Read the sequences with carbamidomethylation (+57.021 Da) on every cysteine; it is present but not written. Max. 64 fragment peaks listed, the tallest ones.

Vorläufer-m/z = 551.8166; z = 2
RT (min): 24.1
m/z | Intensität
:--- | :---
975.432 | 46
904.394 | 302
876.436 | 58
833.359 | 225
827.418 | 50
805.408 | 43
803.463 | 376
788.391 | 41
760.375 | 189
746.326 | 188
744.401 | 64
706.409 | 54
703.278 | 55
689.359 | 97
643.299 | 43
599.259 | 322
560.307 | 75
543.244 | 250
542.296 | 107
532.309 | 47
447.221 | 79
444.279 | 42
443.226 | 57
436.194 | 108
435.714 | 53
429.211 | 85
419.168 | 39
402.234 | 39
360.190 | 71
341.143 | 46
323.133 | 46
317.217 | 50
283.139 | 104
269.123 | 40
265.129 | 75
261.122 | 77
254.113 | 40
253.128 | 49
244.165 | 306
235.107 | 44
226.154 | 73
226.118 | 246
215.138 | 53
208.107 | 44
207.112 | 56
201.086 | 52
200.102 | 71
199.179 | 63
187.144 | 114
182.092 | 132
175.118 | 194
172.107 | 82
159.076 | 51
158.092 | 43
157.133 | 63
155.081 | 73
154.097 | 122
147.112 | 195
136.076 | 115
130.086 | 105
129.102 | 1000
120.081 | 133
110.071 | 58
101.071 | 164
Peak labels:
m/z 147.112: y_1+ +K
m/z 244.165: y_2+ +P
m/z 444.279: y_4+ +SL
m/z 706.409: y_6+ +YV
m/z 803.463: y_7+ +P
m/z 402.234: y_7++
m/z 129.102: y_1-H2O+
m/z 130.086: y_1-NH3+
m/z 226.154: y_2-H2O+
m/z 283.139: b_3-NH3+
m/z 136.076: imm. Y
Top candidate: GNKPYVSLPK - 0.99
Mods: none; Monoisotopic mass: 1101.6182 Da; Mass error: +0.4 ppm; Protein: 40S ribosomal protein S4 (LOC116290685, A0A6P8HDA6); Location: 259-268; Observed mass: 1101.619 Da; Stretches of unproven order: G1-K3, Y5-V6, S7-L8
Likely also present: QAASFYCTR (2+, m/z 552.25): y_1+ 175.118, b_2+ 200.102, y_3+ 436.194, y_4+ 599.259, y_5+ 746.326, y_6+ 833.359, y_7+ 904.394, y_8+ 975.432

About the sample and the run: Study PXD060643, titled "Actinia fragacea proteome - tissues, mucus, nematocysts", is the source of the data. The biological material was derived from Actinia fragacea. Sample conditions: material: nematocysts; extract: SDT buffer protein extract, trypsin digest. The digestion used trypsin. Note that the instrument was Q Exactive HF.